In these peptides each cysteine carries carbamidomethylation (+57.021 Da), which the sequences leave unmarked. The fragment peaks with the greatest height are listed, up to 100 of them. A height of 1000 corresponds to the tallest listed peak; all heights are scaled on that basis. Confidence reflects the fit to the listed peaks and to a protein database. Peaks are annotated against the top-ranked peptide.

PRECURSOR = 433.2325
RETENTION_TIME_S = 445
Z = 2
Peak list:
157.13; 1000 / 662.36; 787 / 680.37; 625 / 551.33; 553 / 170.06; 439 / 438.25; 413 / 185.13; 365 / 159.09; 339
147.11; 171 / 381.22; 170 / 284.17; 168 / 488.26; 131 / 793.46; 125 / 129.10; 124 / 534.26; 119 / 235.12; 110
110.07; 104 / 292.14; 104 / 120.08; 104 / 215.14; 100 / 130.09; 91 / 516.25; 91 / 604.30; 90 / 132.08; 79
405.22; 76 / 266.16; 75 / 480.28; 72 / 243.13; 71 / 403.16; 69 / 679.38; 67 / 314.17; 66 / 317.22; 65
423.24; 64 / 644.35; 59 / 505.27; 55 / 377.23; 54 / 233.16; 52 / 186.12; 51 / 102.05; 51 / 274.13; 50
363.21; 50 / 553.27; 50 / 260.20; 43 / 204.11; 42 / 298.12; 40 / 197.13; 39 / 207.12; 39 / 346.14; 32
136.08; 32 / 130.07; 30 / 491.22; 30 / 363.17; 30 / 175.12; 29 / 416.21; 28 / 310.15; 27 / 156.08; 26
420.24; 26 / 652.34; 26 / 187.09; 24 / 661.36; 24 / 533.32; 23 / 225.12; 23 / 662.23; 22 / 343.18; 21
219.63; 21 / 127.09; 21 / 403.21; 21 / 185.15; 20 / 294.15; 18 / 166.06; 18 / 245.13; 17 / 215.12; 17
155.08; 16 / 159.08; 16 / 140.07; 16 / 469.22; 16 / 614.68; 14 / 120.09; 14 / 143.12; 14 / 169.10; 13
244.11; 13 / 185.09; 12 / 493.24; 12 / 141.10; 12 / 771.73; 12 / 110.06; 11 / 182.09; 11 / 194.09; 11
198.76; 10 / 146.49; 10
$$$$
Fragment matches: y(1) 147.11, y(2) 260.20, y(3) 317.22, y(4) 480.28, y(6) 679.38, y(1)-H2O 129.10, y(1)-NH3 130.09, b(2)-NH3 298.12, int. QAY 363.17, immonium Y 136.08, immonium W 159.09
Candidates:
1. WQAYGLK	99%
Cleavages seen: 5 of 6

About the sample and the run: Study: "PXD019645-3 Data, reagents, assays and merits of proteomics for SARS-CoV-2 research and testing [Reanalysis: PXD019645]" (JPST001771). Experimental condition: material: cells. The digest was prepared with trypsin. The mass spectrometer used for acquisition was Orbitrap Fusion Lumos.